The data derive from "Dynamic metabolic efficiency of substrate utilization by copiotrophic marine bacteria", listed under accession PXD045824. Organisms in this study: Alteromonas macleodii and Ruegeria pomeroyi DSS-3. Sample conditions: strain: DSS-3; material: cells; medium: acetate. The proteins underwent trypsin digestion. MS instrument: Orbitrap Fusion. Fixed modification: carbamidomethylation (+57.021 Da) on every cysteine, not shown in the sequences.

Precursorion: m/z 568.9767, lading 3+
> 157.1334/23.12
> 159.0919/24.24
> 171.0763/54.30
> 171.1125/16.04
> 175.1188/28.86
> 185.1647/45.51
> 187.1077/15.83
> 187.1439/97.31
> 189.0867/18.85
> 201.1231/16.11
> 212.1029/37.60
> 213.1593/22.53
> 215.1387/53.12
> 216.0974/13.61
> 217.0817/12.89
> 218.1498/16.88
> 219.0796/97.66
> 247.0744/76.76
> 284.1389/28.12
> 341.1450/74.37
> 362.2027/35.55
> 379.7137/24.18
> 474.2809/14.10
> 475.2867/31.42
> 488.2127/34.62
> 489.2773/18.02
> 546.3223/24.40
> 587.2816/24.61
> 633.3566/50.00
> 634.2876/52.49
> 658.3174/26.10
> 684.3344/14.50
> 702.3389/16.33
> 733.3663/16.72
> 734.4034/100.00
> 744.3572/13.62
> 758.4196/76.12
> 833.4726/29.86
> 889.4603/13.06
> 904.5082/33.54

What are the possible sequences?
  LTPNEFVAVTSTNIAK: secure, 99%

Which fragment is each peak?
187.1439 → a2
201.1231 → y2-NH3
215.1387 → b2
218.1498 → y2
341.1450 → internal-PNE
488.2127 → internal-PNEF
546.3223 → y5
587.2816 → internal-PNEFV
633.3566 → y6
658.3174 → internal-PNEFVA
684.3344 → b6-H2O
702.3389 → b6
734.4034 → y7
833.4726 → y8
904.5082 → y9
Further peaks fit a co-eluting peptide: DMMPWISAGK, 2+, precursor 568.27. Ions: b2 247.0744, y4 362.2027, y5 475.2867, y7 758.4196, y8 889.4603